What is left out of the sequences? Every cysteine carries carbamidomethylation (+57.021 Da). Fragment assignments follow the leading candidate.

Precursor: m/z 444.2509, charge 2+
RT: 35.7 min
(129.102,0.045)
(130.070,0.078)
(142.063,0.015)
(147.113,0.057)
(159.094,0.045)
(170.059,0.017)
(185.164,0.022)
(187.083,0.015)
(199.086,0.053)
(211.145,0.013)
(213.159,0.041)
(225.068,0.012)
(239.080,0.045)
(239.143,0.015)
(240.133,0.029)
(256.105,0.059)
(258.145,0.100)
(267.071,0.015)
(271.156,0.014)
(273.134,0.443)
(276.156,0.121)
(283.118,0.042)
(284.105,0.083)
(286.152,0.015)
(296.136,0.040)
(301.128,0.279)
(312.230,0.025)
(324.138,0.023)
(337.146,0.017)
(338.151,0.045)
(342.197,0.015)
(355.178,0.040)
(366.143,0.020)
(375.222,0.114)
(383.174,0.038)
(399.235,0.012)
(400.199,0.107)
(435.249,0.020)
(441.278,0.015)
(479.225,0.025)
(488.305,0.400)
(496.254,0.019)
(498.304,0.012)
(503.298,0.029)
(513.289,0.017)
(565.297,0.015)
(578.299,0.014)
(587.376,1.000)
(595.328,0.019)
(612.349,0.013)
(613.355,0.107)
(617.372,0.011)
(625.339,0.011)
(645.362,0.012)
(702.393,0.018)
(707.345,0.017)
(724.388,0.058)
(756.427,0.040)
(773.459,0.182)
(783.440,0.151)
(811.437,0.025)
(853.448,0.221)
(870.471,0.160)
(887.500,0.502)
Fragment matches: 587.38 = y5 | 887.50 = p | 273.13 = a2 | 488.31 = y4 | 301.13 = b2 | 773.46 = y6 | 276.16 = y2 | 375.22 = y3 | 400.20 = b3 | 258.15 = y2-18 | 284.11 = b2-17 | 147.11 = y1 | 129.10 = y1-18 | 159.09 = imm(W) | 283.12 = b2-18 | 213.16 = int. VL | 756.43 = y6-17 | 383.17 = b3-17 | 312.23 = int. VLV | 185.16 = int. VL-28 | 435.25 = p-18(2+) | 595.33 = b5-17 | 496.25 = b4-17 | 513.29 = b4 | 612.35 = b5 | 498.30 = int. WVLV
Peptide call: NWVLVEK
Conf.: 99%
Close rivals: n/a
Precursor mass error: -4.5 ppm

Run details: Proteins were cut into peptides with trypsin.